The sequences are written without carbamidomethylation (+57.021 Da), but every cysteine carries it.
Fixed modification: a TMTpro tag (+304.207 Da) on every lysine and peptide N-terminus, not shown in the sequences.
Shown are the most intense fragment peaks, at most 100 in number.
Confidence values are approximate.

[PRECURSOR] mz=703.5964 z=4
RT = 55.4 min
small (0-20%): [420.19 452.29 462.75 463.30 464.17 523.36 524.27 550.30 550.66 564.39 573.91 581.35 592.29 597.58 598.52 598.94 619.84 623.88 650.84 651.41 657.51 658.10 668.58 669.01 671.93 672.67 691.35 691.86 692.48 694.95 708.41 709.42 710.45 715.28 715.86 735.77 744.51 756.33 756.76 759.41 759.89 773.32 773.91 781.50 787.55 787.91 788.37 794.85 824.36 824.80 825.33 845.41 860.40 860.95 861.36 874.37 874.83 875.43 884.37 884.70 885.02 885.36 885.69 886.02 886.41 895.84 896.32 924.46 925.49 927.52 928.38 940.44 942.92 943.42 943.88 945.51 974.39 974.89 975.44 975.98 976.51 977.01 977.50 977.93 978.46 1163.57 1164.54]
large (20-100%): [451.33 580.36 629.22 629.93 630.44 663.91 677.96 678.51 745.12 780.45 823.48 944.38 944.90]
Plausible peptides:
1. FAGQDTPAAHESACHFAEEK (confidence 0.99)
PTMs: only the fixed ones
Molecular formula: C110[13C]14H185N29[15N]4O39S
Precursor mass error: -0.5 ppm
Share of listed intensity explained: 49%
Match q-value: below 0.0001
Residues the ladder does not order: F1-A2, G3-Q4, P7-A8, S12-C14
Peak assignments: 451.33 [y1]; 523.36 [b2]; 524.27 [b2 isotope]; 580.36 [y2 or b3]; 629.22 [b15+++]; 650.84 [b10++]; 663.91 [y15+++]; 677.96 [b16+++]; 691.86 [y9++]; 708.41 [b4]; 709.42 [y3]; 710.45 [y3 isotope]; 745.12 [y17+++ or b18+++]; 756.33 [y10++]; 780.45 [y4]; 781.50 [y4 isotope]; 823.48 [b5]; 824.36 [b5 isotope]; 824.80 [y11++]; 860.40 [y12++]; 874.37 [b14++]; 924.46 [b6]; 925.49 [b6 isotope]; 927.52 [y5]; 928.38 [y5 isotope]; 943.42 [b15++]; 944.38 [y14++]; 1163.57 [b9]; 1164.54 [b9 isotope]

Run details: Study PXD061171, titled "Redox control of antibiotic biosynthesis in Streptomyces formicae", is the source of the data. organism=Streptomyces formicae. Recorded for this sample: material: whole-cell biomass; medium: SFM agar; time: 5 days growth. The enzyme used for digestion was trypsin. Which instrument and fragmentation? Orbitrap Eclipse and CID. Low-resolution MS/MS; allow 0.5 m/z on fragment masses.